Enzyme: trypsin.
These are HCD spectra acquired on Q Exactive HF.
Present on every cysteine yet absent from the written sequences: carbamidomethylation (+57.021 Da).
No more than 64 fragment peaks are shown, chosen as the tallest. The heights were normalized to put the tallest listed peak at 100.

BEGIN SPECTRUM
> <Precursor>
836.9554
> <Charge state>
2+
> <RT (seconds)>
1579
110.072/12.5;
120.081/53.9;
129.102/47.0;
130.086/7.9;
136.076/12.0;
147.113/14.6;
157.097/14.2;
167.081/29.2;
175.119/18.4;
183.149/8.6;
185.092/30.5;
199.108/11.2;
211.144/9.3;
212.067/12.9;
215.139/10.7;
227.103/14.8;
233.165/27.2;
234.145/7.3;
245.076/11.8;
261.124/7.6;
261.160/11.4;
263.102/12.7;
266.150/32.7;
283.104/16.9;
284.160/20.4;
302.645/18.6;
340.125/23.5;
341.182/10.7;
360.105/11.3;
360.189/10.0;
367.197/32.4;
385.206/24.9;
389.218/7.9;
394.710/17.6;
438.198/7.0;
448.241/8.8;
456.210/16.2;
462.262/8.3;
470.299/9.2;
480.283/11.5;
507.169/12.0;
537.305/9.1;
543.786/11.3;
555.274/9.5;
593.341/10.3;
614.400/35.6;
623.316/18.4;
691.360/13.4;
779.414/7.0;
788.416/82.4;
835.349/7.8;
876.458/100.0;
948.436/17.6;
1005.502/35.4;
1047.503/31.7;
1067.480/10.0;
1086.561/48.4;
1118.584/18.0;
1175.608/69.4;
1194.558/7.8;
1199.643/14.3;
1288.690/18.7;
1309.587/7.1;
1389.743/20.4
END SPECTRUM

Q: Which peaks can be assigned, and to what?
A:
| m/z | ion |
|---|---|
| 175.119 | y1 +R |
| 593.341 | y5 |
| 779.414 | y7 +GE |
| 876.458 | y8 +P |
| 1005.502 | y9 +E |
| 1118.584 | y10 +L |
| 1175.608 | y11 +G |
| 1288.690 | y12 +L |
| 1389.743 | y13 +T |
| 788.416 | y15^2 +SV |
| 185.092 | b2 +PS |
| 284.160 | b3 +V |
| 385.206 | b4 +T |
| 167.081 | b2-H2O |
| 266.150 | b3-H2O |
| 367.197 | b4-H2O |
| 480.283 | b5-H2O |
| 537.305 | b6-H2O |
| 157.097 | a2 |
| 199.108 | internal EP-CO |
| 215.139 | internal TL |
| 227.103 | internal EP |
| 120.081 | imm(F) |

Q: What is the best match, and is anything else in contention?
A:
- PSVTLGLEPGEAFTVR [0.99]

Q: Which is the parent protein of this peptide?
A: Carbonic anhydrase (LOC100834303, A0A0Q3GCH7), residues 124 to 139.

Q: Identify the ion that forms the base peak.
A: m/z 876.458: y8, the last 8 residues (PGEAFTVR), charge 1+.